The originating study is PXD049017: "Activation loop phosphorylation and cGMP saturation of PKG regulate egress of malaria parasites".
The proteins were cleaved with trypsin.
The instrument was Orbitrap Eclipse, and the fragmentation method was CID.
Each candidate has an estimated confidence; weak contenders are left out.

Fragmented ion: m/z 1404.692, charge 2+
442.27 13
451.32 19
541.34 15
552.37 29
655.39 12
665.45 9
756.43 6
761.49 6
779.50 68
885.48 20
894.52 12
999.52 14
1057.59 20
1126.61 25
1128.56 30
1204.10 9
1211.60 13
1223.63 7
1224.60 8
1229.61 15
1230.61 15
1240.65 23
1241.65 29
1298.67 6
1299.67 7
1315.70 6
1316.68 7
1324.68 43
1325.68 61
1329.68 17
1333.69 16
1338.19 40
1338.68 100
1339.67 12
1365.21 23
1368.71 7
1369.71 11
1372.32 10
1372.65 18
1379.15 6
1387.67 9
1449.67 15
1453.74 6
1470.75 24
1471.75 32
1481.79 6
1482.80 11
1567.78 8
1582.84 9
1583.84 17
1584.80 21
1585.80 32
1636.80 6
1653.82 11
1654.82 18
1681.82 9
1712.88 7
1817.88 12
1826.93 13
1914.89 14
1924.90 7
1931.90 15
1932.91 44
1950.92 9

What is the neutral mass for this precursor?
It comes to 2807.369 Da, via (m/z − 1.00728) × 2.

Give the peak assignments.
451.32 (y1 +K[+304.2071]), 552.37 (y2 +T), 665.45 (y3 +I), 779.50 (y4 +N), 894.52 (y5 +D), 1057.59 (y6 +Y), 442.27 (b1 +[+304.2071]-H), 541.34 (b2 +V), 655.39 (b3 +N), 756.43 (b4 +T), 885.48 (b5 +E), 999.52 (b6 +N), 1128.56 (b7 +E), 1229.61 (b8 +T), 1470.75 (b10 +IQ), 1584.80 (b11 +N), 761.49 (y4-18), 1126.61 (y7-98), 1240.65 (y8-98), 1368.71 (y9-98), 1449.67 (y9-17), 1481.79 (y10-98), 1582.84 (y11-98), 1211.60 (b8-18), 1324.68 (b9-18), 1453.74 (b10-17), 1567.78 (b11-17), 1653.82 (b12-98), 1931.90 (b14-98), 1230.61 (b8 iso1), 1241.65 (y8-98 iso1), 1325.68 (b9-18 iso1), 1369.71 (y9-98 iso1), 1471.75 (b10 iso1), 1585.80 (b11 iso1), 1654.82 (b12-98 iso1)

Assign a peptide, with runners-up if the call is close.
[+304.2071]-HVNTENETIQNS[+79.9663]YDNITK[+304.2071] (99%)

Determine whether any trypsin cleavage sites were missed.
No missed sites.

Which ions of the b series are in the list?
b1, b2, b3, b4, b5, b6, b7, b8, b10 and b11.

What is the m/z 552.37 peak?
The signal at m/z 552.37 corresponds to y2, namely the last 2 residues (TK), charge 1+.